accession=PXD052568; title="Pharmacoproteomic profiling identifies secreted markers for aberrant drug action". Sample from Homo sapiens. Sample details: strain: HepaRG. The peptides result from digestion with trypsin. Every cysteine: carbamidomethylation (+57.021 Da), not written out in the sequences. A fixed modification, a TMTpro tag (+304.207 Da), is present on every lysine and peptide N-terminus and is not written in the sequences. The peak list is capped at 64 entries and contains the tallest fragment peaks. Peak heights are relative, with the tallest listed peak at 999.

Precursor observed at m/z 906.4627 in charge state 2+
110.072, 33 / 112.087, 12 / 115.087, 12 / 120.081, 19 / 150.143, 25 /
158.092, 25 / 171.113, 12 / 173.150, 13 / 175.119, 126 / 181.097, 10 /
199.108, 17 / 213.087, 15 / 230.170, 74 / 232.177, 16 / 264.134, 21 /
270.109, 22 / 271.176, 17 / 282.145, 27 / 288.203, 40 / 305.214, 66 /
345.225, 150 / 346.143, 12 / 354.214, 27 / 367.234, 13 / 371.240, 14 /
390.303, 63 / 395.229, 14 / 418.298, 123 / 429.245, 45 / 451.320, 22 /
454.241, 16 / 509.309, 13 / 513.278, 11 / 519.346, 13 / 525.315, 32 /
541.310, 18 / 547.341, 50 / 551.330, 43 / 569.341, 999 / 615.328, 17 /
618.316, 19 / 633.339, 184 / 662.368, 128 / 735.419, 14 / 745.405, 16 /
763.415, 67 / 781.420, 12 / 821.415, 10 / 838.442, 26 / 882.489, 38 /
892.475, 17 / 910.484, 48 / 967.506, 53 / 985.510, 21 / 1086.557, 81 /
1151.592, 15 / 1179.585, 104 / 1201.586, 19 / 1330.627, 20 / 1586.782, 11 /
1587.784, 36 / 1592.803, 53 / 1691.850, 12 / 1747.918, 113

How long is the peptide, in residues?
Length: 13 residues.

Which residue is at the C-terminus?
Residue: arginine (R).

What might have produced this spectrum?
{"LEDTFGPDPTM(+15.99)IR": "99%"}

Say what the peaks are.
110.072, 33 [unknown] / 112.087, 12 [immonium R-NH3] / 115.087, 12 [unknown] / 120.081, 19 [immonium F] / 150.143, 25 [unknown] /
158.092, 25 [y1-NH3] / 171.113, 12 [unknown] / 173.150, 13 [unknown] / 175.119, 126 [y1] / 181.097, 10 [unknown] /
199.108, 17 [unknown] / 213.087, 15 [unknown] / 230.170, 74 [unknown] / 232.177, 16 [unknown] / 264.134, 21 [unknown] /
270.109, 22 [internal-GPD] / 271.176, 17 [y2-NH3] / 282.145, 27 [unknown] / 288.203, 40 [y2] / 305.214, 66 [cleaved tag] /
345.225, 150 [unknown] / 346.143, 12 [internal-PTM(+15.99)] / 354.214, 27 [unknown] / 367.234, 13 [unknown] / 371.240, 14 [y3-CH4SO] /
390.303, 63 [a1] / 395.229, 14 [unknown] / 418.298, 123 [b1] / 429.245, 45 [unknown] / 451.320, 22 [unknown] /
454.241, 16 [unknown] / 509.309, 13 [unknown] / 513.278, 11 [unknown] / 519.346, 13 [a2] / 525.315, 32 [unknown] /
541.310, 18 [unknown] / 547.341, 50 [b2] / 551.330, 43 [unknown] / 569.341, 999 [y5-CH4SO] / 615.328, 17 [y5-H2O] /
618.316, 19 [unknown] / 633.339, 184 [y5] / 662.368, 128 [b3] / 735.419, 14 [a4] / 745.405, 16 [b4-H2O] /
763.415, 67 [b4] / 781.420, 12 [y7-CH4SO] / 821.415, 10 [unknown] / 838.442, 26 [y8-CH4SO] / 882.489, 38 [a5] /
892.475, 17 [b5-H2O] / 910.484, 48 [b5] / 967.506, 53 [b6] / 985.510, 21 [y9-CH4SO] / 1086.557, 81 [y10-CH4SO] /
1151.592, 15 [a8] / 1179.585, 104 [b8] / 1201.586, 19 [y11-CH4SO] / 1330.627, 20 [y12-CH4SO] / 1586.782, 11 [unknown] /
1587.784, 36 [unknown] / 1592.803, 53 [unknown] / 1691.850, 12 [unknown] / 1747.918, 113 [unknown]

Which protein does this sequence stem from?
CCN family member 2 (CCN2, P29279), residues 184 to 196.

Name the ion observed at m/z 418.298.
For m/z 418.298, the assignment is b1: the first residue (L), charge 1+.

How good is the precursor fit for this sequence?
m/z calculated: 906.4621. Resulting error: +0.7 ppm.